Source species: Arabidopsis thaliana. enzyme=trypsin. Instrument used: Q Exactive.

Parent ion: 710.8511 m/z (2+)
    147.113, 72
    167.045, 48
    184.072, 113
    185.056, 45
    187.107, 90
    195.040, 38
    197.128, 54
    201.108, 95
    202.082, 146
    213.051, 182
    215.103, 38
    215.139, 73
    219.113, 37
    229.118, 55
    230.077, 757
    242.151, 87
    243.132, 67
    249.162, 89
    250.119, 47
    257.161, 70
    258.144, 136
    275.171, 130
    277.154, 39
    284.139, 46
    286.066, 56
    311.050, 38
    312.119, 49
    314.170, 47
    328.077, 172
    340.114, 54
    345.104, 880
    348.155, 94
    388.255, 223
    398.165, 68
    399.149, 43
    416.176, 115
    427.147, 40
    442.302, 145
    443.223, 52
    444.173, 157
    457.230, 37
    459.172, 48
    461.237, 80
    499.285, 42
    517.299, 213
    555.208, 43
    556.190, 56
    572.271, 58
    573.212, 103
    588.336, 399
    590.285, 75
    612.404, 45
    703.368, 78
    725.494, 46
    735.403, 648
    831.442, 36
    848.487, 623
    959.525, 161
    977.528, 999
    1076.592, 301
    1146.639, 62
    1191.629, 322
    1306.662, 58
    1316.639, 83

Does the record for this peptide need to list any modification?
None.

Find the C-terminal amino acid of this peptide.
Lysine (K)

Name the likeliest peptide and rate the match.
NDDVELFAELQK
Match confidence: 99%

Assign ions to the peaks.
977.528 y8, 345.104 b3, 230.077 b2, 735.403 y6, 848.487 y7, 588.336 y5, 1191.629 y10, 1076.592 y9, 388.255 y3, 517.299 y4, 213.051 b2-NH3, 328.077 b3-NH3, 959.525 y8-H2O, 444.173 b4, 202.082 a2, 258.144 y2-NH3, 275.171 y2, 416.176 a4, 573.212 b5, 348.155 int FAE, 187.107 int DV-CO, 242.151 int LQ, 461.237 int ELFA, 215.139 int EL-CO, 147.113 y1, 257.161 y2-H2O, 243.132 int EL, 1306.662 y11, 556.190 b5-NH3, 229.118 int VE, 459.172 int DDVE, 314.170 int AEL, 555.208 b5-H2O, 499.285 y4-H2O, 427.147 b4-NH3, 215.103 int DV, 457.230 int DVEL, 219.113 int FA

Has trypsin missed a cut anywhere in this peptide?
Zero.

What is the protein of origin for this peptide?
Rhodanese-like/PpiC domain-containing protein 12 (AXX17_At5g19260, A0A178UL75), residues 105 to 116; it is shared, with other genes numbering 1.

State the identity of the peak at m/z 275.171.
The peak at m/z 275.171 is y2: the last 2 residues (QK), charge 1+.